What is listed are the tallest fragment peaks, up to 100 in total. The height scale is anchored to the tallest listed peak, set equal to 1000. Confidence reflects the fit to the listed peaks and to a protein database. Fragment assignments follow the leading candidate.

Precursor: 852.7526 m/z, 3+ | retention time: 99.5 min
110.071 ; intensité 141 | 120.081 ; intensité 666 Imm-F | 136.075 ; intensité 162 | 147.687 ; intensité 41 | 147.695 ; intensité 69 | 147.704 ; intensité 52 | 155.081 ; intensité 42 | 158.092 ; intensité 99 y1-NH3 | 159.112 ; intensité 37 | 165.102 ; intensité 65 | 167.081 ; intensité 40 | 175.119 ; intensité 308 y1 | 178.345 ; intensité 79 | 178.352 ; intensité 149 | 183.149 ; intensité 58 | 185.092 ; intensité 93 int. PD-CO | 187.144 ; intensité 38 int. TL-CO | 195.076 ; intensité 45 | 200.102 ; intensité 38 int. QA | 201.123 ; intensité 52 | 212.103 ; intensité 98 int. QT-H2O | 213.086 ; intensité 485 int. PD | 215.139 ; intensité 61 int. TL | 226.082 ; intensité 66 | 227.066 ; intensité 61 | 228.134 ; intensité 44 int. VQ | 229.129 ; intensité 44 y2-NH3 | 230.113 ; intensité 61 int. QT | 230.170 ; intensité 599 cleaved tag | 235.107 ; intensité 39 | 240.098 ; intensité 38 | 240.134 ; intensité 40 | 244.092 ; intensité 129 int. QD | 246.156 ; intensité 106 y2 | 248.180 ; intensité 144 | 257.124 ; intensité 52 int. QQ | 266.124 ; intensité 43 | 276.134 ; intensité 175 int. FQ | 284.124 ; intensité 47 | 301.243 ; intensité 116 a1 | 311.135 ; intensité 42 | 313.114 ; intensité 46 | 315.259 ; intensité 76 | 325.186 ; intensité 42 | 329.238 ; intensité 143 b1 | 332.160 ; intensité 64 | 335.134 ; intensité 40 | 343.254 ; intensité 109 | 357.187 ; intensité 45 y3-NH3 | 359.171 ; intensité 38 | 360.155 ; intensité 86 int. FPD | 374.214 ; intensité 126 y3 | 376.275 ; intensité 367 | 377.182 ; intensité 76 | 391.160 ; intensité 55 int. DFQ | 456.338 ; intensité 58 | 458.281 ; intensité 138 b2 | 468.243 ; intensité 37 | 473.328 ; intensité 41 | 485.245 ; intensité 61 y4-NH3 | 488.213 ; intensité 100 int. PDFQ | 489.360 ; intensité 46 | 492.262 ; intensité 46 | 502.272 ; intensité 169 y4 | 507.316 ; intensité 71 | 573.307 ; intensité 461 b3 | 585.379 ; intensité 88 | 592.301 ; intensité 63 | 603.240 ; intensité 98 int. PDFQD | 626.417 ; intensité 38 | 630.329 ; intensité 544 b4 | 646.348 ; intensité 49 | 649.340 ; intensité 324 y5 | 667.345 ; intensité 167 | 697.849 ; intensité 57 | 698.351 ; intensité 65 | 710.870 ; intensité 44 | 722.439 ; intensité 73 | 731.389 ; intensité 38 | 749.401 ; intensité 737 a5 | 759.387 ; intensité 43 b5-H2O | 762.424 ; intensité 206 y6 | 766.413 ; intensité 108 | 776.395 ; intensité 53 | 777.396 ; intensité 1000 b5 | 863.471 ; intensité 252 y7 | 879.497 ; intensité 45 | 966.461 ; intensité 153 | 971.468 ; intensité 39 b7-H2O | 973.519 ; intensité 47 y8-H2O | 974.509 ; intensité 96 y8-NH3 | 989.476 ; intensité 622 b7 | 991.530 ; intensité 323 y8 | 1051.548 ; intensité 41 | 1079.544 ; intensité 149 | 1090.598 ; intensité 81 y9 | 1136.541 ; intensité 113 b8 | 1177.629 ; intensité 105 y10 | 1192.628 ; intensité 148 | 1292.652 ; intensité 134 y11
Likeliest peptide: [+229.1629]-VEDGFPDFQDSVQTLFQQAR
Estimated confidence: 99%
Lower-ranked matches: none in contention
Calculated mass: 2555.2495 Da
Matched intensity: 70%
Protein's organism: Homo sapiens
Measured neutral mass: 2555.236 Da
Stretches of unproven order: P6-D7

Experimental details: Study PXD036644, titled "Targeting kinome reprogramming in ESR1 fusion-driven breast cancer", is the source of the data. The study covers Homo sapiens and Mus musculus. Proteolysis was carried out with trypsin. Instrument: LTQ Orbitrap, HCD.